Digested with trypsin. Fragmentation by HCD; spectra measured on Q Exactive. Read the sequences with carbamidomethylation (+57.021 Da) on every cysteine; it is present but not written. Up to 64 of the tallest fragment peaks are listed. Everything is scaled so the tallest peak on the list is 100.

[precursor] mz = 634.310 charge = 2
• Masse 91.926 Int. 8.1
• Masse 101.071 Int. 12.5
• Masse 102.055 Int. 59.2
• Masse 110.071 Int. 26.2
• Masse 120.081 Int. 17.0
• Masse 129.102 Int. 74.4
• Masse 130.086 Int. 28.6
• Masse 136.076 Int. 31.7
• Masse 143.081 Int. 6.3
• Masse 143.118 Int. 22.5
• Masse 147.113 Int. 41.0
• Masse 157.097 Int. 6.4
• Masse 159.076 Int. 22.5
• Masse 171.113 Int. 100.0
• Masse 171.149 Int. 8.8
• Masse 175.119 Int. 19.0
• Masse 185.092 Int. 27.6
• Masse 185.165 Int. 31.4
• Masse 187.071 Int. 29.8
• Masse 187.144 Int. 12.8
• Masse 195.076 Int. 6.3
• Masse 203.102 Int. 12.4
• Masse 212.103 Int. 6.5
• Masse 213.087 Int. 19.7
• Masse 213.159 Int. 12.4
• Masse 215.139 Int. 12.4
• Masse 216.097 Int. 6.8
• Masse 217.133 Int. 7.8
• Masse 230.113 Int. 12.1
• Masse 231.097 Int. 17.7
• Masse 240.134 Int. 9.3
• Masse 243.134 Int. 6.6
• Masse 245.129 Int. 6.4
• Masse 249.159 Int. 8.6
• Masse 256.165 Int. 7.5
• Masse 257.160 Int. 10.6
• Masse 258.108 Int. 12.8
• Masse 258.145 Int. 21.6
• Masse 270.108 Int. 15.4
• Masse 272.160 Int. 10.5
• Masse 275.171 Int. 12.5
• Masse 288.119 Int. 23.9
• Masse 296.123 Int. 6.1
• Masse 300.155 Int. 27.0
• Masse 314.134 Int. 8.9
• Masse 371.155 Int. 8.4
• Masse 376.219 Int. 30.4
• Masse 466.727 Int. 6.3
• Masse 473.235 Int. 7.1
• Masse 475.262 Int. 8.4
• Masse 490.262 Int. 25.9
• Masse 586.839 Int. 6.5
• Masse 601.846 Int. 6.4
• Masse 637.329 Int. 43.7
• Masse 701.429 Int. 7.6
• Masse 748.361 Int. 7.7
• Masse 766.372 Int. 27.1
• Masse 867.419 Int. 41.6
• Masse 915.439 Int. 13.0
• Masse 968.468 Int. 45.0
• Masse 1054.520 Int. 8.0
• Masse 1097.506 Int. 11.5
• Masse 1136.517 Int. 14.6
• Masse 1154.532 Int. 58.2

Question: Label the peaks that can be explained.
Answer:
* 147.11 = y1
* 275.17 = y2
* 376.22 = y3
* 490.26 = y4
* 637.33 = y5
* 766.37 = y6
* 867.42 = y7
* 968.47 = y8
* 1097.51 = y9
* 1154.53 = y10
* 171.11 = b2
* 300.16 = b3
* 129.10 = y1-H2O
* 130.09 = y1-NH3
* 257.16 = y2-H2O
* 258.15 = y2-NH3
* 473.24 = y4-NH3
* 748.36 = y6-H2O
* 1136.52 = y10-H2O
* 143.12 = a2
* 272.16 = a3
* 159.08 = internal-GE-CO
* 185.09 = internal-TT-H2O
* 187.07 = internal-GE
* 203.10 = internal-TT
* 212.10 = internal-TQ-H2O
* 213.09 = internal-ET-H2O
* 216.10 = internal-NT
* 230.11 = internal-TQ
* 231.10 = internal-ET
* 270.11 = internal-GET-H2O
* 288.12 = internal-GET
* 101.07 = imm(Q)
* 102.06 = imm(E)
* 120.08 = imm(F)

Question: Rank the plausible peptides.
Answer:
* IGETTQ(deam)FNTQK [99%]